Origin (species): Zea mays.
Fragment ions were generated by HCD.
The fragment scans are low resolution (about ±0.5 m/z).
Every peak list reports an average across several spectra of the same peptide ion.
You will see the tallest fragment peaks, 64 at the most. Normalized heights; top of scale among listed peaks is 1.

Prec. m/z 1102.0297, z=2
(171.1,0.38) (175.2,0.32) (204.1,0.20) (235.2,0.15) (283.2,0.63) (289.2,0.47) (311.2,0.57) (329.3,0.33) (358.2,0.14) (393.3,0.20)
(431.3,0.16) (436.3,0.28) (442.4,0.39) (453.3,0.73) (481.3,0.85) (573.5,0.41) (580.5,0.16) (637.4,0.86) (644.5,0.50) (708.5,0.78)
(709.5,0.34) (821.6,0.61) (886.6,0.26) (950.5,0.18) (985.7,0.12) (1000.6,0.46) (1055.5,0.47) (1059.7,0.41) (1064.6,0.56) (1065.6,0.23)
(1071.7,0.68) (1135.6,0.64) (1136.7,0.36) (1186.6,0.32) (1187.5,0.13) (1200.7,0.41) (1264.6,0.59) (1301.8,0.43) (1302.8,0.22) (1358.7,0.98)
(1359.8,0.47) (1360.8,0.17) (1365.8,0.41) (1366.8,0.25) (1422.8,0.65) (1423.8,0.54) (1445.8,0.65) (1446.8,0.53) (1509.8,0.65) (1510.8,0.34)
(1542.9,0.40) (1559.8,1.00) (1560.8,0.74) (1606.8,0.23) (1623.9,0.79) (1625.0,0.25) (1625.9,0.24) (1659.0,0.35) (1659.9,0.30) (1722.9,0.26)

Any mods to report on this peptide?
Yes, this peptide has oxidation on M18.

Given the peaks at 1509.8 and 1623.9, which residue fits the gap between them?
The residue mass of asparagine (N) is 114.0, which matches the gap of 114.1.

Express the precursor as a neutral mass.
The expression (m/z − 1.00728) × 2 evaluates to 2202.045 Da.

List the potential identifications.
VAYFVNSGTEANELAMLM[Oxidation]AR - very likely, 90%; VAYFVNSGTEANELAM[Oxidation]LMAR - long shot, 5%
Positional isomers that this scan does not fully resolve.

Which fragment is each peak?
171.1 [b2]; 175.2 [y1]; 393.3 [y3]; 481.3 [b4]; 580.5 [b5]; 637.4 [y5]; 708.5 [y6]; 709.5 [y6 iso1]; 821.6 [y7]; 950.5 [y8]; 1064.6 [y9]; 1065.6 [y9 iso1]; 1135.6 [y10]; 1136.7 [y10 iso1]; 1264.6 [y11]; 1365.8 [y12]; 1366.8 [y12 iso1]; 1422.8 [y13]; 1423.8 [y13 iso1]; 1509.8 [y14]; 1510.8 [y14 iso1]; 1606.8 [y15-NH3]; 1623.9 [y15]; 1625.0 [y15 iso1]; 1722.9 [y16]

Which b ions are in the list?
b2, b4 and b5.

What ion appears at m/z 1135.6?
m/z 1135.6, ion y10, the last 10 residues (ANELAMLMAR), charge 1+.

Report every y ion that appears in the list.
y1, y3, y5, y6, y7, y8, y9, y10, y11, y12, y13, y14, y15 and y16.